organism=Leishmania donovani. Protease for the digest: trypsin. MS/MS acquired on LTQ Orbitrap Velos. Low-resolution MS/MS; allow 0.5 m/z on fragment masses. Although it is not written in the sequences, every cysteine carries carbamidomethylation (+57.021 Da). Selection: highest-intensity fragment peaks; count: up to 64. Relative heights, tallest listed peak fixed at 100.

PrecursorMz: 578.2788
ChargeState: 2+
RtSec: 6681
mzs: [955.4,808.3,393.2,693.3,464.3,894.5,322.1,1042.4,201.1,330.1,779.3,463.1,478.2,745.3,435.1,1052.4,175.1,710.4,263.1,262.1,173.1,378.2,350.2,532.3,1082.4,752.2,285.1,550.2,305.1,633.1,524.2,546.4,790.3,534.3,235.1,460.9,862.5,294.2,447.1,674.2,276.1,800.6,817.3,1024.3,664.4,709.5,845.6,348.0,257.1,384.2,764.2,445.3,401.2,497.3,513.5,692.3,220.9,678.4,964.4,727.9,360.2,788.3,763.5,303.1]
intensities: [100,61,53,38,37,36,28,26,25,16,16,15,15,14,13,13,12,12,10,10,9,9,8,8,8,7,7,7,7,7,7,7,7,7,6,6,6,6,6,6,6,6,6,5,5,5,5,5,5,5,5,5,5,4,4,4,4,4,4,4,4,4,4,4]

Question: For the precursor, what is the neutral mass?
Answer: The calculation (m/z − 1.00728) × 2 returns 1154.543 Da.

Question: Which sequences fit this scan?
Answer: LSFDDNAAFR
Probability: 99%
Also possible: none

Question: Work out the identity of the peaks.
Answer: 173.1 = a2, 175.1 = y1, 201.1 = b2, 305.1 = y2-NH3, 322.1 = y2, 330.1 = b3-H2O, 393.2 = y3, 435.1 = a4, 445.3 = b4-H2O, 447.1 = y4-NH3, 463.1 = b4, 464.3 = y4, 478.2 = y8++, 550.2 = a5, 674.2 = b6-H2O, 692.3 = b6, 693.3 = y6, 745.3 = b7-H2O, 790.3 = y7-H2O, 808.3 = y7, 817.3 = b8-NH3, 955.4 = y8, 964.4 = b9-NH3, 1024.3 = y9-H2O, 1042.4 = y9

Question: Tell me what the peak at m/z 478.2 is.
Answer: The identity of the m/z 478.2 peak is y8++: the last 8 residues (FDDNAAFR), charge 2+.